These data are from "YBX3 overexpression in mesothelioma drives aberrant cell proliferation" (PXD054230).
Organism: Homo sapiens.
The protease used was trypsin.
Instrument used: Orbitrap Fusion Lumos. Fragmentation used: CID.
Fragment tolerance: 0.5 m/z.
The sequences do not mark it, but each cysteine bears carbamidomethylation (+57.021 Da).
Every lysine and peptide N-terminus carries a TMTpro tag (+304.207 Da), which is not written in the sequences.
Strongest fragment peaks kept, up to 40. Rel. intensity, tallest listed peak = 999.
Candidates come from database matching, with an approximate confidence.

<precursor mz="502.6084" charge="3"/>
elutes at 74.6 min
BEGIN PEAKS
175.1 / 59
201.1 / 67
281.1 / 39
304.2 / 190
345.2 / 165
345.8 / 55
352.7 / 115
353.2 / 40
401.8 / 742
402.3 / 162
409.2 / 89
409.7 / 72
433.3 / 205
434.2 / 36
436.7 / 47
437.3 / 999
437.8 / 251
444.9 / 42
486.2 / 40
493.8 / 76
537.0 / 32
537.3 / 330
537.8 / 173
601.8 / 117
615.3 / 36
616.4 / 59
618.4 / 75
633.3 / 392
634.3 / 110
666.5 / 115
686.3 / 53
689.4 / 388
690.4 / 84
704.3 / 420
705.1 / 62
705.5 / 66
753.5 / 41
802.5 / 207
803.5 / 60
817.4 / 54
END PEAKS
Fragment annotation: 175.1 (y1), 304.2 (y2), 345.2 (b4++), 352.7 (y6++), 401.8 (b5++), 409.2 (y7++), 433.3 (y3), 434.2 (y3 isotope), 437.3 (b6++), 444.9 (y8++), 486.2 (y4-H2O), 537.3 (b8++), 601.8 (b9++), 615.3 (y5-H2O), 618.4 (b3), 633.3 (y5), 634.3 (y5 isotope), 666.5 (b10++), 686.3 (y6-H2O), 689.4 (b4), 690.4 (b4 isotope), 704.3 (y6), 802.5 (b5), 803.5 (b5 isotope), 817.4 (y7)
Proposed peptide: LEAAIAEAEER
Reliability: 0.99
Next best: n/a
Modifications: only the fixed ones
Chemical formula: C58[13C]7H109N15[15N]2O23
Monoisotopic mass: 1504.8058 Da
Mass error: -1.6 ppm
Matched intensity: 80%
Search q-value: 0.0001
Protein: Keratin, type II cytoskeletal 7 (KRT7, P08729)
Residues: 332-342
Precursor neutral mass: 1504.803 Da
Order not shown by the fragments: L1-A3, E7-A8